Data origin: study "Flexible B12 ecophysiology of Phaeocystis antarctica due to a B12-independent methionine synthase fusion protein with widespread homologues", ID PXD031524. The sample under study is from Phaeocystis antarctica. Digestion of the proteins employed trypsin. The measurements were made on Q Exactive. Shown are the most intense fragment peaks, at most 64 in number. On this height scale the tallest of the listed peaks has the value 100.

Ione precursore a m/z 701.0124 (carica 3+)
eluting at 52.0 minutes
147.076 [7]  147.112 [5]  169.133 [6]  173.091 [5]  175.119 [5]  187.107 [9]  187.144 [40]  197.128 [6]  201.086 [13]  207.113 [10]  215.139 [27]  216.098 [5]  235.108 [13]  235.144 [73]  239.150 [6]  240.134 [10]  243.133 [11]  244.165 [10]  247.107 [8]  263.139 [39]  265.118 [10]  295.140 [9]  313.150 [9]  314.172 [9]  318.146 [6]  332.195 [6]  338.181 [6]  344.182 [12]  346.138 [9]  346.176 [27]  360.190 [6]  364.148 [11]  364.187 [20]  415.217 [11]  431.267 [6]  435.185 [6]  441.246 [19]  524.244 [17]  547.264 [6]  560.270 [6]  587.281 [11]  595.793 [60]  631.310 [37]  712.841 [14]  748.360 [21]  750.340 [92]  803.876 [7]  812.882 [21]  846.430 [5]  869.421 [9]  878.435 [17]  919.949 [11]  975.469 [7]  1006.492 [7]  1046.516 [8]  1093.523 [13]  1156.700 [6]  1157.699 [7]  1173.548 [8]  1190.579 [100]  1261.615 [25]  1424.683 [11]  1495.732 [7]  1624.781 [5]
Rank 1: VYTIEAYAPSQKPEGERY (confident, 99%)
Calculated mass: 2100.0164 Da; Mass error: -0.5 ppm; Cleavages seen: 13 of 17; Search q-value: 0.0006; Source protein: Multifunctional fusion protein (rbcS, G9FID9); Protein positions: 122-139; Observed mass: 2100.015 Da; Specificity: one end was not made by the enzyme; Order not shown by the fragments: V1-Y2, P13-E14, G15-E16, R17-Y18
Peaks accounted for:
338.18 y2
524.24 y4
750.34 y6
878.44 y7
1006.49 y8
1093.52 y9
547.26 y9 2+
1190.58 y10
595.79 y10 2+
1261.62 y11
631.31 y11 2+
1424.68 y12
712.84 y12 2+
748.36 y13 2+
812.88 y14 2+
869.42 y15 2+
919.95 y16 2+
263.14 b2
364.19 b3
318.15 y5-H2O 2+
1173.55 y10-NH3
587.28 y10-NH3 2+
803.88 y14-H2O 2+
346.18 b3-H2O
235.14 a2
173.09 internal EA-CO
187.14 internal TI-CO
197.13 internal TI-H2O
201.09 internal EA
207.11 internal AY-CO
215.14 internal TI
216.10 internal SQ
235.11 internal AY
243.13 internal IE
247.11 internal YT-H2O
265.12 internal YT
295.14 internal PSQ-H2O
313.15 internal PSQ
314.17 internal IEA
344.18 internal TIE
346.14 internal EAY-H2O
364.15 internal EAY
415.22 internal TIEA
435.19 internal EAYA
441.25 internal PSQK